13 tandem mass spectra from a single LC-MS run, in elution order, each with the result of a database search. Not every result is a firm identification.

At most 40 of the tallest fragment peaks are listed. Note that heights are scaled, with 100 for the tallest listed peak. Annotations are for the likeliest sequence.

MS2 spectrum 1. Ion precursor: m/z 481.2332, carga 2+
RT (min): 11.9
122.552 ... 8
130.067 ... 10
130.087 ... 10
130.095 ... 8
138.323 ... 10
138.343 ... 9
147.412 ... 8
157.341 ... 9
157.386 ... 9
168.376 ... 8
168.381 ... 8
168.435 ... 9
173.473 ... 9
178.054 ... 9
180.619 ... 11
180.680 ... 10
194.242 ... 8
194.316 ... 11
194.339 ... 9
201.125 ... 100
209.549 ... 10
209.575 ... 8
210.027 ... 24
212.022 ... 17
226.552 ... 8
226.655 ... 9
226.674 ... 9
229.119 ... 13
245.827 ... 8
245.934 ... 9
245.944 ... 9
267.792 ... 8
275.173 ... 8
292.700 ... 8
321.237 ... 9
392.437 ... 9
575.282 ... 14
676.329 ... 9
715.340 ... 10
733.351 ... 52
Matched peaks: y2 at 275.173, y5 at 575.282, y6 at 676.329, y7 at 733.351, b2 at 229.119, y1-NH3 at 130.087, y7-H2O at 715.340, a2 at 201.125
Likeliest peptide: DLGTGNEQK
Reliability: strong, 85%
Other contenders: other - very weak, 15%
Modifications: none; Monoisotopic mass: 960.4512 Da; Precursor mass error: +0.6 ppm; Bonds covered: 4 of 8; Measured neutral mass: 960.452 Da

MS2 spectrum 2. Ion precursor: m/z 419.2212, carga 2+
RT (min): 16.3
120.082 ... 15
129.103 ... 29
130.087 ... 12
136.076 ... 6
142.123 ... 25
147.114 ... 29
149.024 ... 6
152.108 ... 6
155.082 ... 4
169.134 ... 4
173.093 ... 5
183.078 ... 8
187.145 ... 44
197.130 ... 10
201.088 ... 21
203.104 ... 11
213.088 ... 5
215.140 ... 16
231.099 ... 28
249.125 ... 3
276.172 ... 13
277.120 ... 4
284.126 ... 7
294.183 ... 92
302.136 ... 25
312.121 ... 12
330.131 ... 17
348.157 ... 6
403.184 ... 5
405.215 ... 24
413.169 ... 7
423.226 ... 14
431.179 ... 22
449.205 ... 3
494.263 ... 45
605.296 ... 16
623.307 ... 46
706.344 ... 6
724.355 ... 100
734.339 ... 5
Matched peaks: y1 at 147.114, y2 at 294.183, y3 at 423.226, y4 at 494.263, y5 at 623.307, y6 at 724.355, b2 at 215.140, y1-H2O at 129.103, y1-NH3 at 130.087, y2-H2O at 276.172, y3-H2O at 405.215, y5-H2O at 605.296, y6-H2O at 706.344, b2-H2O at 197.130, a2 at 187.145, int. EA-CO at 173.093, int. EA-H2O at 183.078, int. EA at 201.088, int. TE-CO at 203.104, int. TE-H2O at 213.088, int. TE at 231.099, int. EF-CO at 249.125, int. EF at 277.120, int. TEA-H2O at 284.126, int. TEA at 302.136, int. EAE-H2O at 312.121, int. EAE at 330.131, int. AEF at 348.157, int. TEAE at 431.179, imm F at 120.082
Likeliest peptide: ITEAEFK
Reliability: very strong, 98%
Modifications: none; Monoisotopic mass: 836.4280 Da; Precursor mass error: -0.2 ppm; Bonds covered: 6 of 6; Measured neutral mass: 836.428 Da

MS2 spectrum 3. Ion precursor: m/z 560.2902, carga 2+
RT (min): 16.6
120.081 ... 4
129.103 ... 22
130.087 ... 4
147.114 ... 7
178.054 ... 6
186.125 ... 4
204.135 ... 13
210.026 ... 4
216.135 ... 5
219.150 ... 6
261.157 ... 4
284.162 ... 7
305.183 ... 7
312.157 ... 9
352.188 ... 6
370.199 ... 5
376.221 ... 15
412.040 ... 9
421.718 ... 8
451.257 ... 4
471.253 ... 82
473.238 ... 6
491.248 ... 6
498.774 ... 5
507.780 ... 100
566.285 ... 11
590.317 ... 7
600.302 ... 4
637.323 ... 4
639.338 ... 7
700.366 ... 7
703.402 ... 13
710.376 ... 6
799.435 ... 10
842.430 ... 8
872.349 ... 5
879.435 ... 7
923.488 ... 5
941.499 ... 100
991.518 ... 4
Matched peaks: none made
Likeliest peptide: no reliable match
Measured neutral mass: 1118.566 Da

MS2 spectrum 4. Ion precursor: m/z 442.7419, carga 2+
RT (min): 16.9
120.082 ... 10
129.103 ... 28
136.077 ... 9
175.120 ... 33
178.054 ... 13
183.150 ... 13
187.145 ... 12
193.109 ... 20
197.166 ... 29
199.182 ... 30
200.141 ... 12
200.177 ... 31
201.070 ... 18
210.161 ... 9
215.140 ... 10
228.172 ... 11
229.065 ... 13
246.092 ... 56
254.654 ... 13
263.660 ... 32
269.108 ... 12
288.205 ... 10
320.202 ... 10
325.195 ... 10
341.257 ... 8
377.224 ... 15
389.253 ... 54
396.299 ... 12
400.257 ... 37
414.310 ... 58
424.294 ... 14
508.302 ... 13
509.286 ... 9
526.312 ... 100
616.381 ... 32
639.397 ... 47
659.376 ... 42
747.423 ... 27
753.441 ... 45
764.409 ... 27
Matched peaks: y1 at 175.120, y2 at 288.205, y3 at 389.253, y4 at 526.312, y4++ at 263.660, y5 at 639.397, y5++ at 320.202, y6 at 753.441, y6++ at 377.224, b2 at 246.092, y4-H2O at 508.302, y4-NH3 at 509.286, y4-H2O++ at 254.654, b2-NH3 at 229.065, int. TL-CO at 187.145, int. TL at 215.140
Likeliest peptide: MNIHTLR
Reliability: very strong, 98%
Modifications: none; Monoisotopic mass: 883.4698 Da; Precursor mass error: -0.6 ppm; Bonds covered: 6 of 6; Measured neutral mass: 883.469 Da

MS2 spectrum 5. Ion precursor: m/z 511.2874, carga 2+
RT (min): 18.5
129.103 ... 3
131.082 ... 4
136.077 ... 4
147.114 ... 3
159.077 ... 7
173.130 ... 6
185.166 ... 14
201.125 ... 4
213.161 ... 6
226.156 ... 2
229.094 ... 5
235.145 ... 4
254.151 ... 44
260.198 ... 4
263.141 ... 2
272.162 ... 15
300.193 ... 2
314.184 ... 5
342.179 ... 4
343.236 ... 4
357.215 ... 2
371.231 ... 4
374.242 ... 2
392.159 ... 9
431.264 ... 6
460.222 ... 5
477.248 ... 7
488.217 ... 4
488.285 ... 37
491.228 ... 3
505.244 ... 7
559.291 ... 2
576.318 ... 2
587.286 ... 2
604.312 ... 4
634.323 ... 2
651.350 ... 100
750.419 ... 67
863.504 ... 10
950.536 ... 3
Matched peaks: y1 at 147.114, y2 at 260.198, y3 at 374.242, y4 at 431.264, y5 at 488.285, y6 at 651.350, y7 at 750.419, y8 at 863.504, y9 at 950.536, b2 at 159.077, b3 at 272.162, b4 at 371.231, y1-H2O at 129.103, y3-NH3 at 357.215, y6-NH3 at 634.323, b3-H2O at 254.151, a2 at 131.082, a4 at 343.236, int. SI-CO at 173.130, int. IV-CO at 185.166, int. SI at 201.125, int. IV at 213.161, int. GGN at 229.094, int. VY-CO at 235.145, int. VY at 263.141, int. SIV at 300.193, int. GGNI at 342.179, int. YGGN at 392.159, imm Y at 136.077
Likeliest peptide: ASIVYGGNIK
Reliability: very strong, 99%
Modifications: none; Monoisotopic mass: 1020.5604 Da; Precursor mass error: -0.1 ppm; Bonds covered: 9 of 9; Measured neutral mass: 1020.560 Da

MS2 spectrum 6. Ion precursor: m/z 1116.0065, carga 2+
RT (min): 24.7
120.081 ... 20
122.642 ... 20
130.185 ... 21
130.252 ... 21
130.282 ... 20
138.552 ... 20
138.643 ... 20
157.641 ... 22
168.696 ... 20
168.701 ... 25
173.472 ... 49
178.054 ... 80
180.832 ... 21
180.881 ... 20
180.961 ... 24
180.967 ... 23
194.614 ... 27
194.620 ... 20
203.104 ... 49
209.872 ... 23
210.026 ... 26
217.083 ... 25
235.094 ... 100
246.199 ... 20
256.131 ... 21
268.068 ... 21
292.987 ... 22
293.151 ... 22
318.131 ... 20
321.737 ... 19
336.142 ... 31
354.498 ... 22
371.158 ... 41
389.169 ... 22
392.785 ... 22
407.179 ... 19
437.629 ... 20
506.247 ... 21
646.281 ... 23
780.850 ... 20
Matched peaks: none made
Likeliest peptide: no reliable match
Measured neutral mass: 2229.998 Da

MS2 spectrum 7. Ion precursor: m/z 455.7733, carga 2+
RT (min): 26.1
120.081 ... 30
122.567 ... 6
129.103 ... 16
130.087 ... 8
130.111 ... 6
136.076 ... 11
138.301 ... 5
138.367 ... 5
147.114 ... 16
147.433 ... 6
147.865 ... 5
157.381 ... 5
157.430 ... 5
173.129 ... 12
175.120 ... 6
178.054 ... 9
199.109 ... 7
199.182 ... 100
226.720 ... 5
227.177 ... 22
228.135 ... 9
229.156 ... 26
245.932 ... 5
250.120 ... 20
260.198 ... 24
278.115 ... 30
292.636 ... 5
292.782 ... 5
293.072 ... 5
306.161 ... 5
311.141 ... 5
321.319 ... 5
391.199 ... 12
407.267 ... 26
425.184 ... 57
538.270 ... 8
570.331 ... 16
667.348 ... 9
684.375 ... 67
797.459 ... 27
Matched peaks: y1 at 147.114, y2 at 260.198, y3 at 407.267, y4 at 570.331, y5 at 684.375, y6 at 797.459, b2 at 227.177, y1-H2O at 129.103, y1-NH3 at 130.087, y5-NH3 at 667.348, a2 at 199.182, int. IN at 228.135, int. NY-CO at 250.120, int. NY at 278.115, int. YF at 311.141, int. INY at 391.199, int. NYF at 425.184, int. INYF at 538.270, imm F at 120.081, imm Y at 136.076
Likeliest peptide: LINYFLK
Reliability: very strong, 98%
Modifications: none; Monoisotopic mass: 909.5324 Da; Precursor mass error: -0.4 ppm; Bonds covered: 6 of 6; Measured neutral mass: 909.532 Da

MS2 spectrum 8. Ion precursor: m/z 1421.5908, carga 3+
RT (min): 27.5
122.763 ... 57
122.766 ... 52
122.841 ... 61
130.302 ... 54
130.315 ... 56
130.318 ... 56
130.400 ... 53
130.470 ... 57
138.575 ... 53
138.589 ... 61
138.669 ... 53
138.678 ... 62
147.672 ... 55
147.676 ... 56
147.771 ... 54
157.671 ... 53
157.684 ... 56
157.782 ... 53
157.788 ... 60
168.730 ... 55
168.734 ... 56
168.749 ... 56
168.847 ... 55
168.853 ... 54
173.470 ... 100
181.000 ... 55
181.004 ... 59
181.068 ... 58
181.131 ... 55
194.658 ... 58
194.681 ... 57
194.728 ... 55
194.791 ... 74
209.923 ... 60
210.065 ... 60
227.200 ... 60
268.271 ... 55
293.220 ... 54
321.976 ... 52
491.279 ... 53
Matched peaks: none made
Likeliest peptide: no reliable match
Measured neutral mass: 4261.751 Da

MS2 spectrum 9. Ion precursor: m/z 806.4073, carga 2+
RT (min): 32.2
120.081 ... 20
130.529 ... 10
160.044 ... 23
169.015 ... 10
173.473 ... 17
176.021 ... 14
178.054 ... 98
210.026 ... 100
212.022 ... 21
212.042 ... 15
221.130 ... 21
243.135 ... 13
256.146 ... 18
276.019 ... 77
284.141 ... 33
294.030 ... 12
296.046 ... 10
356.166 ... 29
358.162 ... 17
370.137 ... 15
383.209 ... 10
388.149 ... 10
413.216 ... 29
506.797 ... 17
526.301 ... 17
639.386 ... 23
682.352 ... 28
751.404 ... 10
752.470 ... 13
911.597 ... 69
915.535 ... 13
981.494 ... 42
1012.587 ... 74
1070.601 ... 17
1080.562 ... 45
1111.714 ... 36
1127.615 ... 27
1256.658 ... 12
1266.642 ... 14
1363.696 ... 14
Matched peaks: y6 at 751.404, y8 at 981.494, y9 at 1080.562, y10 at 1266.642, y11 at 1363.696, y11++ at 682.352, a2 at 221.130, imm F at 120.081
Likeliest peptide: TFPWVTESQEFLK
Reliability: strong, 90%
Modifications: none; Monoisotopic mass: 1610.7981 Da; Precursor mass error: +1.2 ppm; Bonds covered: 5 of 12; Measured neutral mass: 1610.800 Da

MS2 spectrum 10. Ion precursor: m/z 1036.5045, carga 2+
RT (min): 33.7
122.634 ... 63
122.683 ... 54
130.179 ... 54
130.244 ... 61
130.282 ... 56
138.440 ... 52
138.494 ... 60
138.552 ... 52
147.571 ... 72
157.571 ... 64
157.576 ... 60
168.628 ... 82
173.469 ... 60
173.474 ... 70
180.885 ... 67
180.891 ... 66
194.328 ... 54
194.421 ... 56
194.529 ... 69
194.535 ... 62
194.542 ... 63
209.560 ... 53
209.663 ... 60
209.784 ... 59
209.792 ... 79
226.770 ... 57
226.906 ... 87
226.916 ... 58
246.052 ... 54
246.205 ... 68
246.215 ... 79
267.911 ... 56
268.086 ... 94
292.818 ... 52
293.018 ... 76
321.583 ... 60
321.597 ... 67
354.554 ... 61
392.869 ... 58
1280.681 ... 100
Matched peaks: y12 at 1280.681
Likeliest peptide: LAC[Carbamidomethyl]ENGFSDATALAEYLVK
Reliability: weak, 60%
Other contenders: other - weak, 40%
Measured neutral mass: 2070.994 Da

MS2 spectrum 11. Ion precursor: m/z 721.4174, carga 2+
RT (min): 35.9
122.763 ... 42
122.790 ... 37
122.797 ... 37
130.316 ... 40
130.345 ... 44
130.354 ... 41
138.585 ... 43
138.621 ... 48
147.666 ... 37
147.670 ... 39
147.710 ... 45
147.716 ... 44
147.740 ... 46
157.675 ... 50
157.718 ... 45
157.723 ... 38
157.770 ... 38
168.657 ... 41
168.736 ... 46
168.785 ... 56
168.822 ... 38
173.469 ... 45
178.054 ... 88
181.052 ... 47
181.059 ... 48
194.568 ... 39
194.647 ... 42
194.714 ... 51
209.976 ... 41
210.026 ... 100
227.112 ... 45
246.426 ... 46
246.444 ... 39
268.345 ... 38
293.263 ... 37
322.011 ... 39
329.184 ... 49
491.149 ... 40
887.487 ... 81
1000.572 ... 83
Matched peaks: y8 at 887.487, y9 at 1000.572, b3 at 329.184
Likeliest peptide: LTNLINDVLDLAK
Reliability: weak, 50%
Other contenders: other - weak, 50%
Measured neutral mass: 1440.820 Da

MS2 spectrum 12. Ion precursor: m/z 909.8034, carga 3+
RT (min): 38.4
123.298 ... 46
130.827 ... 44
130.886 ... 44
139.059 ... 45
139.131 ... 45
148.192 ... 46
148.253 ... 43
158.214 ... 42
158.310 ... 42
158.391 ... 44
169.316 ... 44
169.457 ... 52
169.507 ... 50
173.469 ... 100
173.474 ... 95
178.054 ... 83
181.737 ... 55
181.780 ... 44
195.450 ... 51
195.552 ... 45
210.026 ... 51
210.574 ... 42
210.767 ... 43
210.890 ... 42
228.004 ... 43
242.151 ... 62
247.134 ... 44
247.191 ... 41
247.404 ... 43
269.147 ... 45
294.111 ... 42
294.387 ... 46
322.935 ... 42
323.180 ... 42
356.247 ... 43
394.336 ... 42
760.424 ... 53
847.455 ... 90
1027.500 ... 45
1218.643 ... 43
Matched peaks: y7 at 760.424, y8 at 847.455, b2 at 242.151, b9 at 1027.500
Likeliest peptide: LQIDEVEEALEQLELQSAALQTEK
Reliability: weak, 55%
Other contenders: other - weak, 45%
Measured neutral mass: 2726.388 Da

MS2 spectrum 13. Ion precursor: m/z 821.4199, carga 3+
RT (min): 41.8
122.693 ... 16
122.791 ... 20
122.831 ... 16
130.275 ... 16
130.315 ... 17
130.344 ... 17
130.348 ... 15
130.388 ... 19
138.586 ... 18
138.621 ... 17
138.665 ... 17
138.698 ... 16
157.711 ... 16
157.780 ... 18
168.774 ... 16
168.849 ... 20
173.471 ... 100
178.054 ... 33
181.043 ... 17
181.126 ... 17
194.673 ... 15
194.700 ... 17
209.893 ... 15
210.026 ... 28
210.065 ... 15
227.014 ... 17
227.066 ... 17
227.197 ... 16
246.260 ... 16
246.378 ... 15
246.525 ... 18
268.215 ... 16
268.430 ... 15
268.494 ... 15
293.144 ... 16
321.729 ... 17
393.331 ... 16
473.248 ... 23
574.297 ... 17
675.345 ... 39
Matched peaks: y4 at 473.248, y5 at 574.297, y6 at 675.345
Likeliest peptide: ITIDNVADAIAAFEETLTTPNSR
Reliability: weak, 60%
Other contenders: other - weak, 40%
Measured neutral mass: 2461.238 Da

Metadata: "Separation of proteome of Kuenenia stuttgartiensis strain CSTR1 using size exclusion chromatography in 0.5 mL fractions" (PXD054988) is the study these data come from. The specimen is from Candidatus Kuenenia stuttgartensis. Cell extract of the anammox bacterium Kuenenia stuttgartiensis strain CSTR1 was separated by size exclusion chromatography into 0.5 mL fractions. Each fraction and the crude extract were analysed by shotgun proteomics to map protein elution profiles. French press lysis, SEC (Superdex 200, 100 mM ammonium bicarbonate), GAPDH internal standard, DTT/IAA, trypsin digestion, C18 desalting, nano-LC-MS/MS on Orbitrap Fusion, 60 min gradient. Recorded for this sample: run type: fraction series; strain: CSTR1; material: cell extract; extract: size exclusion fraction F4 (0.5 mL); fraction: F4. The enzyme used for digestion was trypsin. Acquisition: HCD on Orbitrap Fusion.